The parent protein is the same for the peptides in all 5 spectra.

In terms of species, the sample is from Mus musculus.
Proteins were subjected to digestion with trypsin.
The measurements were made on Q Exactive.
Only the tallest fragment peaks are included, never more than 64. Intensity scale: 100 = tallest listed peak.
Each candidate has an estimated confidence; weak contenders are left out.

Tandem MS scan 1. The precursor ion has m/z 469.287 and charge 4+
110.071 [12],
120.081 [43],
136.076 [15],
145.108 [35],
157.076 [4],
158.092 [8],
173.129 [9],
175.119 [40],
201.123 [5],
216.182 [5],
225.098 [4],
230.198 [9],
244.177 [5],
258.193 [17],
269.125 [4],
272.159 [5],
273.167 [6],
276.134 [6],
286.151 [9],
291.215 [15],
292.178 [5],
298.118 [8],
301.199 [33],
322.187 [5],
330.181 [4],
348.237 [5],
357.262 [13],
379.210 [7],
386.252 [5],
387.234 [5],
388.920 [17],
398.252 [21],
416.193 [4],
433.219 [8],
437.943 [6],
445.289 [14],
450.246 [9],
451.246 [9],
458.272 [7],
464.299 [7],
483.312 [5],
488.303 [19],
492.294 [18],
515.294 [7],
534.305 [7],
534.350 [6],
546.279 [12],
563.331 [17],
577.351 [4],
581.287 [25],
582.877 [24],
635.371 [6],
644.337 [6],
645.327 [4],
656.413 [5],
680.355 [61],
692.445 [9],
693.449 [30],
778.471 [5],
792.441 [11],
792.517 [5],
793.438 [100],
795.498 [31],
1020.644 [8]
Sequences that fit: {"[+144.1021]-FSLAFPK[+144.1021]PPRPGK[+144.1021]": 0.99}
Marked peaks:
mz,ion
120.081,imm F
145.108,tag ion
272.159,internal SLA
291.215,y1+
292.178,b1+
301.199,y4++
348.237,y2+
379.210,b2+
388.920,y8+++
398.252,y6++
437.943,y9+++
445.289,y3+
464.299,a3+
492.294,b3+
534.350,y7++
563.331,b4+
582.877,y8++
656.413,y9++
778.471,y6-NH3+
795.498,y6+

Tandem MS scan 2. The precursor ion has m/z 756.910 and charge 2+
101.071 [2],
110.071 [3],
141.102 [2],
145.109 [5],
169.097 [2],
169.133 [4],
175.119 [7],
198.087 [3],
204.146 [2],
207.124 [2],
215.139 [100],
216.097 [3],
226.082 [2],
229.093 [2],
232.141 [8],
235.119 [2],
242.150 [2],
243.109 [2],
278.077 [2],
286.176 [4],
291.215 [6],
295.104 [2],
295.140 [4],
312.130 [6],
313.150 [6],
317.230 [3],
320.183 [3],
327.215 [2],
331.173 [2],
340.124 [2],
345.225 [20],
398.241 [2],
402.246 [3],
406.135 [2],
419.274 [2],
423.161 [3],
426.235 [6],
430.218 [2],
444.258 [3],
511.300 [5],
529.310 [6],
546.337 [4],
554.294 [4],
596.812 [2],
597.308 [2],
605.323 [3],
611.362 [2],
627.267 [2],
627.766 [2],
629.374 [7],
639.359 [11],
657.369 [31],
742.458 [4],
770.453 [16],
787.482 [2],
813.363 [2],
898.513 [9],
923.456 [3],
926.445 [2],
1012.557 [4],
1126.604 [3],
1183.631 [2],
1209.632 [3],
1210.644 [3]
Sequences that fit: {"[+144.1021]-SLPSQLQNNTAPV": 0.99}
Marked peaks:
mz,ion
101.071,imm Q
141.102,internal AP-CO
145.109,tag ion
169.097,internal AP
198.087,internal SQ-H2O
204.146,a1+
215.139,y2+
216.097,internal SQ
229.093,internal NN
232.141,b1+
242.150,internal QL
243.109,internal QN
286.176,y3+
295.140,internal PSQ-H2O
313.150,internal PSQ
317.230,a2+
327.215,b2-H2O+
345.225,b2+
426.235,internal LPSQ
511.300,b4-H2O+
529.310,b4+
554.294,internal PSQLQ
629.374,a5+
639.359,b5-H2O+
657.369,b5+
742.458,a6+
770.453,b6+
898.513,b7+
1012.557,b8+
1126.604,b9+
1209.632,b10-H2O+
1210.644,b10-H2O+ M+1

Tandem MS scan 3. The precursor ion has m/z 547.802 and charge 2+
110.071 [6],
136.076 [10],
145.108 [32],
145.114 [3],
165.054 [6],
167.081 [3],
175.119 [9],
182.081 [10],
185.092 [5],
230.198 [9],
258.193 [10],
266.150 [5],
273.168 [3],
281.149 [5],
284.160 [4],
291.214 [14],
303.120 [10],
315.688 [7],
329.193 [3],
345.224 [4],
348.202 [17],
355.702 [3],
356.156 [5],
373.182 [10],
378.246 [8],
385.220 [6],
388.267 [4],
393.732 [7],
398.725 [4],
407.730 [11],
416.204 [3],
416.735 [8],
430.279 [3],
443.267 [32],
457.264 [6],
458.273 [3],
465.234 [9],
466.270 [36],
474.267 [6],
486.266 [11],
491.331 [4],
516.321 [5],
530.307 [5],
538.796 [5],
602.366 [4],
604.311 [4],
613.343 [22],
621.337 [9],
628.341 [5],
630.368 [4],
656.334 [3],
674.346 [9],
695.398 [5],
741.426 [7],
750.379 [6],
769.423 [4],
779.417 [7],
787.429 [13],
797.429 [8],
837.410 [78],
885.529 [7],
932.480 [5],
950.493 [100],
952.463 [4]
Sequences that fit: {"[+144.1021]-ISERPSVY": 0.98}
Marked peaks:
mz,ion
136.076,imm Y
145.108,tag ion
182.081,y1+
230.198,a1+
258.193,b1+
266.150,internal PSV-H2O
281.149,y2+
284.160,internal PSV
315.688,b4++
345.224,b2+
355.702,b5-NH3++
373.182,internal SER
398.725,b6-H2O++
407.730,b6++
457.264,b7++
465.234,y4+
474.267,b3+
538.796,precursor-H2O++
604.311,y5-NH3+
613.343,b4-NH3+
621.337,y5+
630.368,b4+
750.379,y6+
797.429,b6-NH3+
837.410,y7+

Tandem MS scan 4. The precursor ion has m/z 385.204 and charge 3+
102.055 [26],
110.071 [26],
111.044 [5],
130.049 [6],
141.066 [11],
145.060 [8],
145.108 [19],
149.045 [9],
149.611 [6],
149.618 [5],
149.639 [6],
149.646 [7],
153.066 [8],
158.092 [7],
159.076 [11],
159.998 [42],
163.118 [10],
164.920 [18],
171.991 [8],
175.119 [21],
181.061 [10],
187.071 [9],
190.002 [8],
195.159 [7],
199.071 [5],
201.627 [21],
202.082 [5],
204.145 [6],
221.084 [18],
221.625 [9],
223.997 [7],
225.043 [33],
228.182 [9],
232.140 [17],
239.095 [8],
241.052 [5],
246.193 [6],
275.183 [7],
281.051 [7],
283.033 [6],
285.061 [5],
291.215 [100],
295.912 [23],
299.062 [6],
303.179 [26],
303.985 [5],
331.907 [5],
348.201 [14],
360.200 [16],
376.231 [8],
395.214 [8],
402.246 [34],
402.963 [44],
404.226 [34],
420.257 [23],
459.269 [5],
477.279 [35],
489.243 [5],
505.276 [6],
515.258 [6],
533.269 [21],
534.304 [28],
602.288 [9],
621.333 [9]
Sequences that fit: {"[+144.1021]-SATESGGEK[+144.1021]": 0.99}
Marked peaks:
mz,ion
102.055,imm E
145.060,internal SG
145.108,tag ion
159.076,internal GE-CO
187.071,internal GE
201.627,y2-H2O++
202.082,internal SGG
204.145,a1+
232.140,b1+
275.183,a2+
291.215,y1+
303.179,b2+
376.231,a3+
402.246,y2-H2O+
404.226,b3+
420.257,y2+
459.269,y3-H2O+
477.279,y3+
505.276,a4+
515.258,b4-H2O+
533.269,b4+
534.304,y4+
602.288,b5-H2O+
621.333,y5+

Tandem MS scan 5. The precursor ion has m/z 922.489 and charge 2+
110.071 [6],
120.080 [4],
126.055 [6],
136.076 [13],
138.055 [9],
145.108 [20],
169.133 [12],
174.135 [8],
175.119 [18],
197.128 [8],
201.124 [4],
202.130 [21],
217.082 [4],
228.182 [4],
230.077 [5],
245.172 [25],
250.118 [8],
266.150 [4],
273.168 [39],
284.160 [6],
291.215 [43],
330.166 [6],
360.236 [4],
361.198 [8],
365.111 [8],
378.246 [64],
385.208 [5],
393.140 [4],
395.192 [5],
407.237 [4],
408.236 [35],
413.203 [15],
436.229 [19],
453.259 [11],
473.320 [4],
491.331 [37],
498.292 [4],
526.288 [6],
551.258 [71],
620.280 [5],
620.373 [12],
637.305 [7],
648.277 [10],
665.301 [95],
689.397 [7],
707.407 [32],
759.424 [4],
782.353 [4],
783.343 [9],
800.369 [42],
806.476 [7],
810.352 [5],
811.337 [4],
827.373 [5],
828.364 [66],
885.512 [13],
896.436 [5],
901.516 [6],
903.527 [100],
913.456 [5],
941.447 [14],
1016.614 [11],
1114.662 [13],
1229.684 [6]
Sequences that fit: {"[+144.1021]-GAYDNYIPVSELSK[+144.1021]": 0.99}
Marked peaks:
mz,ion
136.076,imm Y
145.108,tag ion
169.133,internal PV-CO
174.135,a1+
197.128,internal PV
201.124,internal LS
202.130,b1+
217.082,internal SE
230.077,internal DN
245.172,a2+
266.150,internal PVS-H2O
273.168,b2+
284.160,internal PVS
291.215,y1+
330.166,internal SEL
360.236,y2-H2O+
378.246,y2+
393.140,internal YDN
408.236,a3+
413.203,internal PVSE
436.229,b3+
473.320,y3-H2O+
491.331,y3+
526.288,internal PVSEL
551.258,b4+
620.373,y4+
637.305,a5+
648.277,b5-NH3+
665.301,b5+
689.397,y5-H2O+
707.407,y5+
800.369,a6+
806.476,y6+
810.352,b6-H2O+
811.337,b6-NH3+
828.364,b6+
885.512,y7-H2O+
903.527,y7+
913.456,a7+
941.447,b7+
1016.614,y8+

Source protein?
Cylicin-2 (Cylc2, A0A571BEE2).

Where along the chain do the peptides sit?
GAYDNYIPVSELSK (12-25), FSLAFPKPPRPGK (33-45), SLPSQLQNNTAPV (49-61), ISERPSVY (83-90), SATESGGEK (222-230).

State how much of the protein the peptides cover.
They account for 57 of the protein's 422 residues (14%).